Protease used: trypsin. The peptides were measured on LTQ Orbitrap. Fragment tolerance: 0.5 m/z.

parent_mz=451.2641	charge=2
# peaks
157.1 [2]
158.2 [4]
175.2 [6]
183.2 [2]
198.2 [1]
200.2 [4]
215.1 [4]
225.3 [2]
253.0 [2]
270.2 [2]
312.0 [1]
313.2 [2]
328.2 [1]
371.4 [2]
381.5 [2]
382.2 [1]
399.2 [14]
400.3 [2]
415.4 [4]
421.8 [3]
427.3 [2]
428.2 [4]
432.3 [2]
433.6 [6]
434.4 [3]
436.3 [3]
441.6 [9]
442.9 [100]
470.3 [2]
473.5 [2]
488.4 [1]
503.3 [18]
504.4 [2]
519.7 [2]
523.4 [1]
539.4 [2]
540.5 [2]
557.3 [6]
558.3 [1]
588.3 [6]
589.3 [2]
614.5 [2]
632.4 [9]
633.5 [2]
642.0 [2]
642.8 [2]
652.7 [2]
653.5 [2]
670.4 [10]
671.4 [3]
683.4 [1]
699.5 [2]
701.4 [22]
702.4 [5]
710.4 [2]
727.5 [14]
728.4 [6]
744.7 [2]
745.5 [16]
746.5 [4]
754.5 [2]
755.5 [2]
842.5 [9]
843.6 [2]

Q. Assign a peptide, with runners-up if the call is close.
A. RIEASLGR
Assignment confidence: secure, 99%
Not ruled out: n/a

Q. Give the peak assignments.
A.
y(1)-H2O	157.1
y(1)-NH3	158.2
y(1)	175.2
y(2)-NH3	215.1
a(3)	371.4
b(3)	399.2
b(3) iso1	400.3
y(4)	432.3
y(5)	503.3
y(5) iso1	504.4
b(5)	557.3
b(5) iso1	558.3
y(6)	632.4
y(6) iso1	633.5
b(6)-NH3	653.5
b(6)	670.4
b(6) iso1	671.4
b(7)	727.5
y(7)	745.5
y(7) iso1	746.5